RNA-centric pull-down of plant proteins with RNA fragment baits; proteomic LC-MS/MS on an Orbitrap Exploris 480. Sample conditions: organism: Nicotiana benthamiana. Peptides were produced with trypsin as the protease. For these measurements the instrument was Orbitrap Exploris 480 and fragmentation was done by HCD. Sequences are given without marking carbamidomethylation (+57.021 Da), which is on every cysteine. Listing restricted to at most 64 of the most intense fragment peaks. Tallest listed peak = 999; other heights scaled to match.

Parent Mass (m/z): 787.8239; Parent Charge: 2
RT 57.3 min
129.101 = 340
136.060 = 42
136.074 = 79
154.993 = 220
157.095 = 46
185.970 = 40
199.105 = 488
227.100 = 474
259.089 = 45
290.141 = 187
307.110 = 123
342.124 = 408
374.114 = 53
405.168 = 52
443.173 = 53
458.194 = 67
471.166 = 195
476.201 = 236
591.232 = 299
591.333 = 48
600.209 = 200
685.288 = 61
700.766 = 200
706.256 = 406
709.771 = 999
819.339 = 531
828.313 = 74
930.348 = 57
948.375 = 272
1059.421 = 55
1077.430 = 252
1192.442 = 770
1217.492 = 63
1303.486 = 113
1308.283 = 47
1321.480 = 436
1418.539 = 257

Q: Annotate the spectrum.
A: 290.141: y2 | 405.168: y3 | 706.256: y6 | 819.339: y7 | 948.375: y8 | 1077.430: y9 | 1192.442: y10 | 1321.480: y11 | 1418.539: y12 | 709.771: y12^2+ | 157.095: b2 | 1059.421: y9-H2O | 1303.486: y11-H2O | 700.766: y12-H2O^2+ | 129.101: a2 | 199.105: int PE-CO | 227.100: int PE | 259.089: int EE | 342.124: int PED | 374.114: int EDE | 471.166: int PEDE | 600.209: int PEDEE

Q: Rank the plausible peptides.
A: GVPEDEELEDGDRD
Certainty: very strong, 98%

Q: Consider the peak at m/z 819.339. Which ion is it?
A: The ion y7 accounts for m/z 819.339: the last 7 residues (LEDGDRD), charge 1+.

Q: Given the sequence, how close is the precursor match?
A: By calculation the m/z is 787.8263, which means an error of -3.0 ppm.

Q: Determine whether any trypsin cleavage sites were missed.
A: missed=1; after R13.

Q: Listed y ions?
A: y2, y3, y6, y7, y8, y9, y10, y11 and y12.